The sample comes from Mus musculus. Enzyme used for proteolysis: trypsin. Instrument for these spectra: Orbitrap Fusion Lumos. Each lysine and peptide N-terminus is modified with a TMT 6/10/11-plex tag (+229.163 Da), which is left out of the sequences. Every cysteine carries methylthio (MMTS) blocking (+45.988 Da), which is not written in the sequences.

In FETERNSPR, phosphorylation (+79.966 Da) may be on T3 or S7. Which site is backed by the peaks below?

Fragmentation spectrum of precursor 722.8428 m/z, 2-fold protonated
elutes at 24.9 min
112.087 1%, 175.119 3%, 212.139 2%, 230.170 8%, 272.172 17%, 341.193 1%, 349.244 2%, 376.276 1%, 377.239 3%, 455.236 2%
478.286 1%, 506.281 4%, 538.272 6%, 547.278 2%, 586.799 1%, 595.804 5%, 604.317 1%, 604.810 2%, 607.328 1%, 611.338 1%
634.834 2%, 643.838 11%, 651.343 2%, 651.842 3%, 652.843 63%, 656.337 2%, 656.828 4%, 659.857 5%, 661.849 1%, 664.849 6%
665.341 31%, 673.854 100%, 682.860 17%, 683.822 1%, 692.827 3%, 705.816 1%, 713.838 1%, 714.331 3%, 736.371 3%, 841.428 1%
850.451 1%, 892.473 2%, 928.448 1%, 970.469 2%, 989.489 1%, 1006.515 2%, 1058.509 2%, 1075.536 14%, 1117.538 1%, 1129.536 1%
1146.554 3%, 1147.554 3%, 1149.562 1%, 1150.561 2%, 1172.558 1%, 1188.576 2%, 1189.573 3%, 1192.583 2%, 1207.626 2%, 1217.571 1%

The site is S7, that is, FETERNS[Phospho]PR. The signal assigned to b4 at 736.371, b5 at 892.473 and b6 at 1006.515 is compatible with S7 and not with T3.

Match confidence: 99%
Peak assignments: [(175.119, "y1"), (272.172, "y2"), (377.239, "b1"), (506.281, "b2"), (607.328, "b3"), (736.371, "b4"), (892.473, "b5"), (1006.515, "b6"), (341.193, "y3-98"), (455.236, "y4-98"), (611.338, "y5-98"), (841.428, "y7-98"), (970.469, "y8-98"), (989.489, "b6-17"), (1075.536, "b7-98"), (538.272, "b7-98^2"), (586.799, "b8-98^2"), (349.244, "a1"), (478.286, "a2"), (673.854, "precursor-98^2"), (713.838, "precursor-18^2"), (714.331, "precursor-17^2"), (112.087, "immonium R-17"), (230.170, "intact tag")]